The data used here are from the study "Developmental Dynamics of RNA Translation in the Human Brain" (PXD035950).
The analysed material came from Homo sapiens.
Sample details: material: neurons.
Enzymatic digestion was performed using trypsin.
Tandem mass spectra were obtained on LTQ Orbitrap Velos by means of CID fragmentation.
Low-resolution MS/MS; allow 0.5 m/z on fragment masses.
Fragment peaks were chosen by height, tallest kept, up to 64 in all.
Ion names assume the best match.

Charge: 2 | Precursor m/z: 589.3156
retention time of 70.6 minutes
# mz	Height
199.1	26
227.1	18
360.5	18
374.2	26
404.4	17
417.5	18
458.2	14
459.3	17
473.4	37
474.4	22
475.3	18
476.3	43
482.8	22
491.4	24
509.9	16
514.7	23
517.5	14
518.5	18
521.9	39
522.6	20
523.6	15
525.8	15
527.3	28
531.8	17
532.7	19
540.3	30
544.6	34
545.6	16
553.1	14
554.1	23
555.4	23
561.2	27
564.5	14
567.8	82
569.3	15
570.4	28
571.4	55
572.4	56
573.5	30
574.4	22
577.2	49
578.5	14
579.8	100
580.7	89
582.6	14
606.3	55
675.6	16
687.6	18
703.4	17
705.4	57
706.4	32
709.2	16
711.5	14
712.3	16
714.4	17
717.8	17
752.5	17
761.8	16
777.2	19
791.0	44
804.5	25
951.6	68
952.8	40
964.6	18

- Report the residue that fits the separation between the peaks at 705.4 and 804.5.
  That is a gap of 99.1, so it matches valine (V) (residue mass 99.1).

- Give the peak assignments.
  {"227.1": "b2", "374.2": "b3", "404.4": "y3", "473.4": "b4", "476.3": "y8++", "491.4": "y4", "572.4": "b5", "606.3": "y5", "687.6": "b6", "705.4": "y6", "706.4": "y6 iso1", "804.5": "y7", "951.6": "y8", "952.8": "y8 iso1"}

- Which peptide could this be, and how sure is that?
  1) LIFVVDSNDR, 99%

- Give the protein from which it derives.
  ADP-ribosylation factor 1 (ARF1, P84077), residues 88 to 97 (not unique: other genes encoding it, 3).

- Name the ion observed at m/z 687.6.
  The signal at m/z 687.6 is annotated b6: the first 6 residues (LIFVVD), charge 1+.